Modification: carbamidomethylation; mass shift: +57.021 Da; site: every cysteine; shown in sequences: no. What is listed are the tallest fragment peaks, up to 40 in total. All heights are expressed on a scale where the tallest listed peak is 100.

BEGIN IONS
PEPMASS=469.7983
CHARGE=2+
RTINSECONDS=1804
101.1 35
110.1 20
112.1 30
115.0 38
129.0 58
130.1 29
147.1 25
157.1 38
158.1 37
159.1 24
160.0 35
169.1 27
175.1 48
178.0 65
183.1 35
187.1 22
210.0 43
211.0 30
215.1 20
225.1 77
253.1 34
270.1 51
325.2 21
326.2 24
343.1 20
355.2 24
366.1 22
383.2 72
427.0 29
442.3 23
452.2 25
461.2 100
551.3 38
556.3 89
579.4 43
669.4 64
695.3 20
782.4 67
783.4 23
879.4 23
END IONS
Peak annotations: y1 175.1; y5 556.3; y6 669.4; y7 782.4; b2 270.1; b3 383.2; b5 579.4; y1-H2O 157.1; y2-NH3 215.1; y3-NH3 343.1; y4-NH3 442.3; b2-NH3 253.1; b3-NH3 366.1; a1 129.0; a3 355.2; y7 M+1 783.4
Candidate: RLLPVQGR [0.99]
Modified residues: none; Monoisotopic mass: 937.5821 Da; Measured neutral mass: 937.582 Da

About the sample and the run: Protease for the digest: trypsin. How were the ions fragmented? By HCD. Fragment tolerance: 0.5 m/z.